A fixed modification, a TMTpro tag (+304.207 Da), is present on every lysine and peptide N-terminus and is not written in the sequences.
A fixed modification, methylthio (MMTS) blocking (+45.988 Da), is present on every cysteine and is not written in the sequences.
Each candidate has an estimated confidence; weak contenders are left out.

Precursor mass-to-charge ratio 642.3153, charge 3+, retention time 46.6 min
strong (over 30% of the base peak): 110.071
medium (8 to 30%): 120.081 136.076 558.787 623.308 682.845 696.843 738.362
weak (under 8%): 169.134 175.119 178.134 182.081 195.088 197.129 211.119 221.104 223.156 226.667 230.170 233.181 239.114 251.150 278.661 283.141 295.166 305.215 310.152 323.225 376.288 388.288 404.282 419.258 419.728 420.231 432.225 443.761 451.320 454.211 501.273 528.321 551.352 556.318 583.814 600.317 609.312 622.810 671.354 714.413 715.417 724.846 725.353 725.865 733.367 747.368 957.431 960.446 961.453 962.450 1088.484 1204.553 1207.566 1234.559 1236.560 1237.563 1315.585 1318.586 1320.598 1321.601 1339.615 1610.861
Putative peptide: CKDDEFTHLY (near certain)
PTMs: only the fixed ones; Precursor mass error: -6.0 ppm; Bonds covered: 9 of 9; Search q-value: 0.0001; From protein: Calreticulin (CALR, P27797); Species: Homo sapiens; Measured neutral mass: 1923.924 Da
Identified fragments:
ion	m/z
imm. H	110.071
imm. F	120.081
imm. Y	136.076
y1	182.081
TH-CO internal	211.119
TH-H2O internal	221.104
HL-CO internal	223.156
TH internal	239.114
HL internal	251.150
y2	295.166
tag ion	305.215
y3	432.225
b2++	443.761
b1	454.211
b3++	501.273
b4++	558.787
b5++	623.308
b6++	696.843
b7-H2O++	738.362
b7++	747.368

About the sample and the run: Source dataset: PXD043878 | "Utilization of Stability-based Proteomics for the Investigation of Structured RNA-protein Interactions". The sample is from Homo sapiens. Experimental condition: strain: LNCaP; material: nuclear lysate. Enzyme used for proteolysis: trypsin. The spectra come from Orbitrap Exploris 480, and fragmentation was by HCD.